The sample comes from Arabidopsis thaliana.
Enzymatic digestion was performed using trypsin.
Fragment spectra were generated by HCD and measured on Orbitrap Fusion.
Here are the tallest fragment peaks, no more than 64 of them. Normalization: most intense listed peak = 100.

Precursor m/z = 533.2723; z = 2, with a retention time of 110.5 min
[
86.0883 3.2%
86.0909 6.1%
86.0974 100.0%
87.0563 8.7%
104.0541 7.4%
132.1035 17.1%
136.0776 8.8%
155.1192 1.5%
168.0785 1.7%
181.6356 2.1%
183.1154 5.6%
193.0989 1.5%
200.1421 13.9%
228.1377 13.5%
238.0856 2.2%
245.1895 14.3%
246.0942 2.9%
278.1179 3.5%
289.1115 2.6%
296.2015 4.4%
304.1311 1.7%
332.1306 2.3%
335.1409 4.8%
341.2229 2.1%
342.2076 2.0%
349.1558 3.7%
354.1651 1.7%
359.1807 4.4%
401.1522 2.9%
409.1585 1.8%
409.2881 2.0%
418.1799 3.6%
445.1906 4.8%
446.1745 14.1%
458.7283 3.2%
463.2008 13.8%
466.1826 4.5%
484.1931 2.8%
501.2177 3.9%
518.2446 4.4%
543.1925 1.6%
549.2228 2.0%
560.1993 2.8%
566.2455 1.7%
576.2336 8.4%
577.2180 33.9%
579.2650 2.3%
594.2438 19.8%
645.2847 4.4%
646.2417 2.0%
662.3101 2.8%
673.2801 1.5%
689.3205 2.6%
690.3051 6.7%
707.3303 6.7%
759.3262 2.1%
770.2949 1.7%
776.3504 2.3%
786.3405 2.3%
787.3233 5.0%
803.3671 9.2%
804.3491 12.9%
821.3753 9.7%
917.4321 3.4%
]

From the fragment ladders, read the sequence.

For the precursor at m/z 533.2723 in charge state 2+, the neutral mass is 1064.530 Da.

b ions read from the N-terminal end; the starting point is a proton (1.007):
b 349.1558: +348.1485 = a gap, left open
b 463.2008: +114.0450 = N
b 594.2438: +131.0430 = M
b 707.3303: +113.0865 = L/I
b 821.3753: +114.0450 = N
The gap from the last b ion to the whole peptide (MH+, less water) is 226.15, which corresponds to a gap consistent with L/I + L/I

The steps fix (348.1485 Da)NMLN(226.15 Da), where a mass stands for residues that they leave open. L stands for leucine or isoleucine, which have the same mass.

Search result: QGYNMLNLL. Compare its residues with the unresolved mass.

QGY accounts for the 348.1485 gap (calc. 348.143).
LL accounts for the 226.15 gap (calc. 226.168).
Whole peptide: calculated 1064.532 Da, measured 1064.530.

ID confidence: 0.99
Peak identities:
86.0974 immonium L/I
87.0563 immonium N
104.0541 immonium M
132.1035 y1
136.0776 immonium Y
168.0785 b2-H2O
200.1421 int(LN-CO)
228.1377 int(LN)
245.1895 y2
246.0942 int(NM)
278.1179 int(YN)
332.1306 b3-NH3
335.1409 int(GYN)
341.2229 y3-H2O
342.2076 y3-NH3
349.1558 b3
359.1807 int(NML)
409.1585 int(YNM)
445.1906 b4-H2O
446.1745 b4-NH3
463.2008 b4
466.1826 int(GYNM)
566.2455 a5
576.2336 b5-H2O
577.2180 b5-NH3
594.2438 b5
689.3205 b6-H2O
690.3051 b6-NH3
707.3303 b6
803.3671 b7-H2O
804.3491 b7-NH3
821.3753 b7
917.4321 b8-NH3